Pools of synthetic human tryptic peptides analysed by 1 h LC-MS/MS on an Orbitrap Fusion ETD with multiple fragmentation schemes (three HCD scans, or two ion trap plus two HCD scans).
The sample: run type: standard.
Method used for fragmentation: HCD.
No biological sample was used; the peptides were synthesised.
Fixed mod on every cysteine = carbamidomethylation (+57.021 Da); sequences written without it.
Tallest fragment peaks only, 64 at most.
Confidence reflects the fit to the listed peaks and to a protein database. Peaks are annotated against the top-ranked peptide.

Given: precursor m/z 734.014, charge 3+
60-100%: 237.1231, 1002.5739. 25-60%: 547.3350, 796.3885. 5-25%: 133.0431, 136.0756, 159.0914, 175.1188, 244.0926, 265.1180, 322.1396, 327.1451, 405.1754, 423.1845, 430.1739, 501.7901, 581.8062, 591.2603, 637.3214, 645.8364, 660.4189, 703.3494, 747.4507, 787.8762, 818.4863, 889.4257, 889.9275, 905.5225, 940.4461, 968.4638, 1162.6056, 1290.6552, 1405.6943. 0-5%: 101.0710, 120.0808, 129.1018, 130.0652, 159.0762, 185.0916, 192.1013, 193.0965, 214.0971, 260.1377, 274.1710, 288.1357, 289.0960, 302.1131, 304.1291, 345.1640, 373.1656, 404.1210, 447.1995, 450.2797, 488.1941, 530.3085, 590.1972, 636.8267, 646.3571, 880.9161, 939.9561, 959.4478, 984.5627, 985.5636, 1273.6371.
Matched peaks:
m/z 237.1231: a2
m/z 1002.5739: y9
m/z 547.3350: y4
m/z 796.3885: y13²⁺
m/z 968.4638: y16²⁺
m/z 265.1180: b2
m/z 159.0914: Imm-W
m/z 747.4507: y6
m/z 889.9275: y14²⁺ iso1
m/z 703.3494: y12²⁺
m/z 501.7901: y9²⁺
m/z 1162.6056: y10
m/z 889.4257: y14²⁺
m/z 905.5225: y8
m/z 322.1396: b3
m/z 175.1188: y1
m/z 136.0756: Imm-Y
m/z 818.4863: y7
m/z 1405.6943: y12
m/z 637.3214: y11-NH3²⁺
m/z 660.4189: y5
m/z 581.8062: y10²⁺
m/z 591.2603: b5-H2O
m/z 133.0431: Imm-C(cam)
m/z 1290.6552: y11
m/z 244.0926: DQ internal
m/z 423.1845: b4
m/z 787.8762: y13-NH3²⁺
m/z 645.8364: y11²⁺
m/z 430.1739: WDQ internal
m/z 405.1754: b4-H2O
m/z 120.0808: Imm-F
m/z 959.4478: y16-H2O²⁺
m/z 288.1357: TW internal
m/z 939.9561: y15²⁺
m/z 636.8267: y11-H2O²⁺
m/z 404.1210: DQC internal
m/z 159.0762: GT internal
m/z 985.5636: y9-H2O iso1
m/z 101.0710: Imm-Q
m/z 260.1377: TW-CO internal
m/z 488.1941: WWD internal
m/z 185.0916: PS internal
m/z 289.0960: QC internal
m/z 984.5627: y9-H2O
m/z 530.3085: y4-NH3
m/z 373.1656: WW internal
m/z 274.1710: y4²⁺
m/z 302.1131: WD internal
m/z 450.2797: y3
m/z 1273.6371: y11-NH3
m/z 304.1291: b3-H2O
m/z 880.9161: y14-NH3²⁺
Match: TYGTWWDQCPSASLPFKR, secure
Mods: only the fixed ones
Calculated monoisotopic mass: 2199.0208 Da
Backbone bonds with an ion: 15 of 17
Residues the ladder does not order: T1-Y2, F16-K17